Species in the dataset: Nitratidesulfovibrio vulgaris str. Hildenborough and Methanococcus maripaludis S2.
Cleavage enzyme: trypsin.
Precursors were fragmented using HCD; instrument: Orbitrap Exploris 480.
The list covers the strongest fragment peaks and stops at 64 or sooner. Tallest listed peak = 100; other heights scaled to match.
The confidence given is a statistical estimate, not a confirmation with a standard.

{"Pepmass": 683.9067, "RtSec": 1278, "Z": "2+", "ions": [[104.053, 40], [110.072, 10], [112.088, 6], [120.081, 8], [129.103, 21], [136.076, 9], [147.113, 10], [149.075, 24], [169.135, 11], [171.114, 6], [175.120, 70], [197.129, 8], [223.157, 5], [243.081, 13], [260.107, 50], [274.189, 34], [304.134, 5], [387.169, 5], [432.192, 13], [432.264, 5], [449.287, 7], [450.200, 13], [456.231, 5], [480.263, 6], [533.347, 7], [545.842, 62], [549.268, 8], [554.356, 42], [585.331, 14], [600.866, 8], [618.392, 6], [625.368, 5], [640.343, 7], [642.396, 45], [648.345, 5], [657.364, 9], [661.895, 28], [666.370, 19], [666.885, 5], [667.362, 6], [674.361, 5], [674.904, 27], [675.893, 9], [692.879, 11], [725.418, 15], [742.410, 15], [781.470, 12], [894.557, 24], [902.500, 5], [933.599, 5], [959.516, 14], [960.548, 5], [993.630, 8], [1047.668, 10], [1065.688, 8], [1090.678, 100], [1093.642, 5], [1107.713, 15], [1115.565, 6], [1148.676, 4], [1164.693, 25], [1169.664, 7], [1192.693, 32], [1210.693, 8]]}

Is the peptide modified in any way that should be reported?
No reportable modification.

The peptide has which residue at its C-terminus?
Arginine, written R.

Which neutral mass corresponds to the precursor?
Computed: 1365.799 Da. Method: (m/z − 1.00728) × 2.

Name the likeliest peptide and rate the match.
1) MQPVLRPIGTVR, 99%

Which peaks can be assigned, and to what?
104.053 → immonium M
112.088 → immonium R-NH3
169.135 → internal PV-CO
171.114 → internal IG
175.120 → y(1)
197.129 → internal PV
243.081 → b(2)-NH3
260.107 → b(2)
274.189 → y(2)
432.264 → y(4)
456.231 → b(4)
545.842 → y(10)-NH3^2+
554.356 → y(10)^2+
618.392 → y(11)^2+
625.368 → y(6)-NH3
642.396 → y(6)
674.904 → p-H2O^2+
725.418 → b(6)
781.470 → y(7)-NH3
894.557 → y(8)-NH3
993.630 → y(9)-NH3
1090.678 → y(10)-NH3
1107.713 → y(10)
1164.693 → a(11)
1192.693 → b(11)

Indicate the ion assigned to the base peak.
Peak m/z 1090.678 -> y(10)-NH3: the last 10 residues (PVLRPIGTVR), charge 1+ after loss of ammonia.

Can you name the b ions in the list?
b2, b4, b6 and b11.

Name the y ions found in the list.
y1, y2, y4, y6, y10 and y11.